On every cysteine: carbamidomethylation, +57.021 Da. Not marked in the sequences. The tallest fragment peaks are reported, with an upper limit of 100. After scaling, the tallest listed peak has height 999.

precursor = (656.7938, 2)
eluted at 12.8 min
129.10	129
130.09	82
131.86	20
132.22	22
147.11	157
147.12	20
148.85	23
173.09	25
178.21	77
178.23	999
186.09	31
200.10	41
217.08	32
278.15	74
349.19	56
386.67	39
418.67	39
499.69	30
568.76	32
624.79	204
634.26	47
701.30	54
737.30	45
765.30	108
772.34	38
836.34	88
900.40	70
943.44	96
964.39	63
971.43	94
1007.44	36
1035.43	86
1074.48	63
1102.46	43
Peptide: RSM(+15.99)EGGMAQAMK
Confidence in the match: very likely
Not ruled out: -
Modifications: oxidation on M3
Calculated mass: 1311.5734 Da
Explained intensity: 48%
Backbone bonds with an ion: 6 of 11
Ions assigned: 129.10 y1-18; 130.09 y1-17; 147.11 y1; 278.15 y2; 349.19 y3; 418.67 b8(2+); 624.79 precursor-64(2+); 634.26 b6; 701.30 b7-64; 737.30 a7; 765.30 b7; 772.34 b8-64; 836.34 b8; 900.40 b9-64; 964.39 b9; 971.43 b10-64; 1007.44 a10; 1035.43 b10

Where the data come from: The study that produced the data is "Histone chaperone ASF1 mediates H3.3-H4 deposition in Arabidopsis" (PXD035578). Sampled organism(s): Arabidopsis thaliana. Sample details: strain: Col-0; method: IP-MS, 140 min gradient, Orbitrap. enzyme=trypsin. The method of fragmentation was HCD.